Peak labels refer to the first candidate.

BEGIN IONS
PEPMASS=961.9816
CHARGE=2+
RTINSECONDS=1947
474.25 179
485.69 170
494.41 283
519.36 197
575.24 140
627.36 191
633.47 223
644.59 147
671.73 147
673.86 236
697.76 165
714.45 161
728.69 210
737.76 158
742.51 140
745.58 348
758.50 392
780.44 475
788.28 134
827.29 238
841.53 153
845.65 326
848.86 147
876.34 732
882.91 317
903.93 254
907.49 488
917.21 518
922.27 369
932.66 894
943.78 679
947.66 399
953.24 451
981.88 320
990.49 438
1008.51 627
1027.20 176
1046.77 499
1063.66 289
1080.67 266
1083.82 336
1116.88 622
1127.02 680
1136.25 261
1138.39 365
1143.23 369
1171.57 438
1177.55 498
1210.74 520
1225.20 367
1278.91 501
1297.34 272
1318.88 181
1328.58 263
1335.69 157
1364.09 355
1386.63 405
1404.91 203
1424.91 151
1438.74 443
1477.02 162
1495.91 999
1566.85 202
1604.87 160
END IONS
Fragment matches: y5 = 519.36 | y7 +LL = 745.58 | y10 +ITS = 1046.77 | y11 +M = 1177.55 | y12 +T = 1278.91 | y13 +C[Carbamidomethyl] = 1438.74 | y14 +G = 1495.91 | y15 +A = 1566.85 | y17^2 +PS = 876.34 | b10 = 990.49 | b14 = 1404.91 | b16 +SL = 1604.87 | b7-H2O = 627.36 | precursor-H2O^2 = 953.24
Best candidate: DGPSAGC[Carbamidomethyl]TMITSLLSLATK, 99%
Elemental formula: C80H139N21O29S2
Precursor error: -0.1 ppm
Intensity explained: 27%
Order not shown by the fragments: D1-G2, P3-S4, T11-S12, S15-L16, A17-K19

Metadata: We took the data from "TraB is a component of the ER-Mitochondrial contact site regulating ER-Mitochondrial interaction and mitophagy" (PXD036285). Organism: Arabidopsis thaliana. Experimental condition: material: cell suspension culture; strain: PSB-D. Digestion of the proteins employed trypsin. What were the spectra measured on? LTQ Orbitrap Velos. Fragment tolerance: 0.5 m/z.